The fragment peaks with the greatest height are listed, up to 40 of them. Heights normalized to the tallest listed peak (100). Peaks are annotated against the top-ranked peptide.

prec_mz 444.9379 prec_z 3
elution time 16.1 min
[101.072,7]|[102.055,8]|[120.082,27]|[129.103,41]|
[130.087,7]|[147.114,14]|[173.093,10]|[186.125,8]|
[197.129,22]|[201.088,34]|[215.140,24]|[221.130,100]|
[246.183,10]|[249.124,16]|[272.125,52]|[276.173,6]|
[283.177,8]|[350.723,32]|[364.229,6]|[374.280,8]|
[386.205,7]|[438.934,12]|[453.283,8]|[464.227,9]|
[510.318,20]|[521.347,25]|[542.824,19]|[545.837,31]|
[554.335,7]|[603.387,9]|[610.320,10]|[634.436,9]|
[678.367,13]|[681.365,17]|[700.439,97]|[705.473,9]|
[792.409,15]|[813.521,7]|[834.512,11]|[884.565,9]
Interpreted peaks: 102.055 a1 | 120.082 imm F | 129.103 y1-H2O | 130.087 y1-NH3 | 147.114 y1 | 215.140 a2 | 246.183 y2 | 364.229 y10+++ | 374.280 y3 | 386.205 int AGKE | 438.934 prec-H2O+++ | 510.318 y9++ | 521.347 y4 | 545.837 y10++ | 610.320 b6-H2O | 634.436 y5 | 681.365 b7-H2O | 705.473 y6 | 834.512 y7
Putative peptide: ELAGKEALFKVK
Match confidence: 99%
Other contenders: nothing close
Elemental formula: C62H105N15O17
Theoretical neutral mass: 1331.7813 Da
Backbone bonds with an ion: 9 of 11
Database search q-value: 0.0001
From protein: Trigger factor (tig, A0A8S0Y1G2)
Protein positions: 227-238
Residues the ladder does not order: E1-L2, G4-K5
Further peaks fit a co-eluting peptide: TFAEALPGKVATK [z=3] - 249.124 b2 | 603.387 y6 | 700.439 y7 | 813.521 y8 | 884.565 y9

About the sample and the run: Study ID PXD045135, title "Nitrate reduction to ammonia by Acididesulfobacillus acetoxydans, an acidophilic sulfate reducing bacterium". Organism: Acididesulfobacillus acetoxydans. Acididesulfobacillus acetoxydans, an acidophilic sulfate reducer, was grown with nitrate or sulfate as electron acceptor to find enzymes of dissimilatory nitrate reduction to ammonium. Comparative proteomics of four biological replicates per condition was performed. Recorded for this sample: strain: DSM 29876; material: cells; medium: anoxic basal medium with glycerol and yeast extract; time: mid-exponential phase; treatment: sulfate as electron acceptor (20 mM sulfate). The peptides come from proteins digested with trypsin. These are HCD spectra acquired on Orbitrap Exploris 480.